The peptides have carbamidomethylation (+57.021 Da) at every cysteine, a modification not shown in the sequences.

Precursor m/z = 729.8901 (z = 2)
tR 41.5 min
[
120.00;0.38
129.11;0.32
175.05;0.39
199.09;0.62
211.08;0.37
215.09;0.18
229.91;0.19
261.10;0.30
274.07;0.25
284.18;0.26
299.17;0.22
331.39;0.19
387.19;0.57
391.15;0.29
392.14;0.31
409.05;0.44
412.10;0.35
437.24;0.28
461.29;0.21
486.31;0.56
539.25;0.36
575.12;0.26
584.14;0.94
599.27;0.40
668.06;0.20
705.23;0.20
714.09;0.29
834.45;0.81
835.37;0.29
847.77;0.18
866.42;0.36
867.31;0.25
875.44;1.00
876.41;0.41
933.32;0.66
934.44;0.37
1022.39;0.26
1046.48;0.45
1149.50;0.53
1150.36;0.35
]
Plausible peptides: {"[Gln->pyro-Glu]-QPNNFFELVLVR": 0.99}
PTMs: cyclisation to pyroglutamate on the N-terminus
Theoretical neutral mass: 1457.7667 Da
Precursor error: -0.7 ppm
Matched intensity: 36%
Cleavages seen: 7 of 11
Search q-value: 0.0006
From protein: Fanconi anemia group D2 protein homolog (Fancd2, Q8MYL1)
Protein positions: 85-96
Organism: Drosophila melanogaster
Neutral mass: 1457.766 Da
Stretches of unproven order: Q1-N4, F6-E7
Peak labels: 175.05 (y1+ +R); 274.07 (y2+ +V); 387.19 (y3+ +L); 486.31 (y4+ +V); 599.27 (y5+ +L); 875.44 (y7+ +FE); 1022.39 (y8+ +F); 437.24 (b4+); 584.14 (b5+ +F); 120.00 (F immonium); 876.41 (y7+ isotope)

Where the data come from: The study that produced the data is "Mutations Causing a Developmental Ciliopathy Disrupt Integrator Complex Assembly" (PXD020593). Organisms in this study: Drosophila melanogaster and Homo sapiens. Protein cleavage by trypsin. Instrument of acquisition: Orbitrap Fusion. Fragment masses are of low resolution, good to about 0.5 m/z.